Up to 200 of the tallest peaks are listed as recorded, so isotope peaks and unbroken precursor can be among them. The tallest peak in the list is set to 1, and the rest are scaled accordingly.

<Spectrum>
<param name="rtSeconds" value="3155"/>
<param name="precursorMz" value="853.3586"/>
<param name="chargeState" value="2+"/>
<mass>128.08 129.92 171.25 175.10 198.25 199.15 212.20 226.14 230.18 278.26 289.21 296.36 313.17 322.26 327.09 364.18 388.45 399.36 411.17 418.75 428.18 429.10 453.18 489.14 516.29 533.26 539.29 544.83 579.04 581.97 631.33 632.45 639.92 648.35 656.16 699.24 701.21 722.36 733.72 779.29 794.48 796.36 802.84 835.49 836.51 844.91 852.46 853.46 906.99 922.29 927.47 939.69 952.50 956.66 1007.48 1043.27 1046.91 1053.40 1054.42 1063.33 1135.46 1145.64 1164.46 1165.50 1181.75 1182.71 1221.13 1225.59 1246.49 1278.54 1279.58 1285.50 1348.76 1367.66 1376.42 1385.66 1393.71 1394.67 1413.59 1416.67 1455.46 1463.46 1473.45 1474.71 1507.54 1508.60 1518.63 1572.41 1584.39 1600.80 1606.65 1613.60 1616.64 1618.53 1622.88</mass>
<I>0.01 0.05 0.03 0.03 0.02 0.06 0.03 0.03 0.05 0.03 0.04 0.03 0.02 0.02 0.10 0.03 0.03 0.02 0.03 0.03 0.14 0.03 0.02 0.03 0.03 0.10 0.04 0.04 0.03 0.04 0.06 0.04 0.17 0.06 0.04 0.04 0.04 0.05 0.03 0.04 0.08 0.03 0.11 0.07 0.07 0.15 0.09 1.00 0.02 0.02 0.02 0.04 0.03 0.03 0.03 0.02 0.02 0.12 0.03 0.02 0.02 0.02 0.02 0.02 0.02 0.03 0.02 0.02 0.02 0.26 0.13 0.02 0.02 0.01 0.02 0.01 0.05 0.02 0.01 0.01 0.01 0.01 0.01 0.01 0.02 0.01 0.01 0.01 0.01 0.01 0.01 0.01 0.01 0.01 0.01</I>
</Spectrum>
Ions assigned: 171.25 a(2) | 175.10 y(1) | 199.15 b(2) | 289.21 y(2) | 313.17 b(3) | 411.17 b(4)-NH3 | 428.18 b(4) | 429.10 b(4) isotope | 516.29 y(4)-NH3 | 533.26 y(4) | 631.33 y(5)-NH3 | 639.92 y(10)^2+ | 648.35 y(5) | 779.29 y(6) | 796.36 b(7)-NH3 | 802.84 y(13)^2+ | 927.47 b(8) | 1053.40 y(8) | 1054.42 y(8) isotope | 1164.46 y(9)-NH3 | 1278.54 y(10) | 1279.58 y(10) isotope | 1393.71 y(11) | 1394.67 y(11) isotope | 1507.54 y(12) | 1508.60 y(12) isotope
Proposed sequence: TPNDPQC[Carbamidomethyl]NMDLMNR
Reliability: 98%
Modifications: carbamidomethylation on C7 | Elemental formula: C66H108N22O25S3 | Intensity explained: 36% | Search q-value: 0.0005 | Protein match: Voltage-dependent calcium channel subunit alpha-2/delta-1a isoform X1 (cacna2d1a, A0A8M3ARM5) | Location: 682-695

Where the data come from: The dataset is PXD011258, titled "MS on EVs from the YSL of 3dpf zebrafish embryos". The material is from Danio rerio. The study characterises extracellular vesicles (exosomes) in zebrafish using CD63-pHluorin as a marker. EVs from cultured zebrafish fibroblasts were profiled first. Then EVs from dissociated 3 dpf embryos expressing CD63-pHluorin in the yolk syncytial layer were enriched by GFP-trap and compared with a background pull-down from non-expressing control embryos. Conditions of this sample: material: extracellular vesicles. Enzymatic digestion was performed using trypsin. MS/MS on LTQ Orbitrap, fragmentation by HCD. Fragments were measured at unit resolution, so match them within 0.5 m/z.